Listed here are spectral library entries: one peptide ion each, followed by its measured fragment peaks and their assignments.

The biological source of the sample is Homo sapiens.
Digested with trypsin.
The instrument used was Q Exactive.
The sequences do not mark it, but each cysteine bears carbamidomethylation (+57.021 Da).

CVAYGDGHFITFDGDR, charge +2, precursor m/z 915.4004
100.224:108
101.071:163
102.063:126
110.072:333 (immonium H)
120.081:333 (immonium F)
126.055:104
129.102:481
133.049:234
136.076:577 (immonium Y)
138.055:192
141.103:133
147.113:184
157.096:125
159.092:283
169.098:137
171.113:112 (int(VA))
173.129:135
174.161:320
175.125:605
197.129:84
199.139:190
201.104:486
204.101:265
211.144:96
215.133:114
216.090:93
226.119:92
228.134:129
229.128:323
230.111:93
232.112:999 (a(2))
244.126:151
249.167:101
256.128:91
259.109:113
260.106:601 (b(2))
292.128:91 (int(AYG))
329.165:159
331.145:578 (b(3))
339.205:91
343.162:152
347.168:552 (y(3))
357.177:97
471.183:92
498.234:93
533.758:347
601.245:101
609.268:152 (y(5))
620.805:97
625.820:134
668.800:193 (y(12)(2+))
710.312:385 (y(6))
785.851:256 (y(14)(2+))
823.395:291 (y(7))
851.409:117
860.324:143 (b(8))
906.897:209 (prec-NH3(2+))
970.461:398 (y(8))
1007.391:125 (b(9))
1164.545:331 (y(10))
1177.511:88
1336.599:481 (y(12))
1499.644:390 (y(13))
1570.683:290 (y(14))
How sure: confident, 99%